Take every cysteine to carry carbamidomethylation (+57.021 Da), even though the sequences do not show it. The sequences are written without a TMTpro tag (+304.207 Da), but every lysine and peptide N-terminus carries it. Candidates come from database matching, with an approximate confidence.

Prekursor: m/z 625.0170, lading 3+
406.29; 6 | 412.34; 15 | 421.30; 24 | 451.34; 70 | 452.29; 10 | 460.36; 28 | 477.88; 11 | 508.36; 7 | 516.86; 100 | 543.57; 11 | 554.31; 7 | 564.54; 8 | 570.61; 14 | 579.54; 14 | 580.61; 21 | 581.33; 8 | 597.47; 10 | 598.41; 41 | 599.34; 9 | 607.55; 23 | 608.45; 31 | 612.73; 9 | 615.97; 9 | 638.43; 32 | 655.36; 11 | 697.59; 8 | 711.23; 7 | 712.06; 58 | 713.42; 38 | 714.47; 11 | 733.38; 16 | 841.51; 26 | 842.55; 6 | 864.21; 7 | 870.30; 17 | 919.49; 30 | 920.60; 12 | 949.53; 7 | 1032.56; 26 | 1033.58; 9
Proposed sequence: TPTEWIQDFK
ID confidence: very high, 99%
Elemental formula: C75[13C]14H135N15[15N]4O24 | Calculated monoisotopic mass: 1872.0278 Da | Precursor mass error: +0.7 ppm | Share of listed intensity explained: 70% | Bond coverage: 7 of 9 | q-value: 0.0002 | Species: Homo sapiens | Precursor neutral mass: 1872.029 Da | Residues the ladder does not order: P2-E4
Marked peaks: 451.34 y(1), 598.41 y(2), 713.42 y(3), 841.51 y(4), 421.30 y(4)^2, 477.88 y(5)^2, 406.29 b(1), 733.38 b(4), 919.49 b(5), 460.36 b(5)^2, 1032.56 b(6), 516.86 b(6)^2, 638.43 b(8)^2, 712.06 b(9)^2, 452.29 y(1) isotope, 599.34 y(2) isotope, 714.47 y(3) isotope, 842.55 y(4) isotope, 920.60 b(5) isotope, 1033.58 b(6) isotope

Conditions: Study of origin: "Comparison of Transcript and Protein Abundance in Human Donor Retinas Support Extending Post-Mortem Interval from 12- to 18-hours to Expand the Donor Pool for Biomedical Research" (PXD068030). Taxonomy: Homo sapiens. Experimental condition: material: retina (macular punch inferior to fovea); mixed in multiplex: post-mortem interval 12 h and 18 h, 7 donors; fraction: high pH fraction 29% acetonitrile. Protein cleavage by trypsin. Mass spectrometer: Orbitrap Eclipse. Fragmentation method: CID. MS2 resolution: low (0.5 m/z tolerance).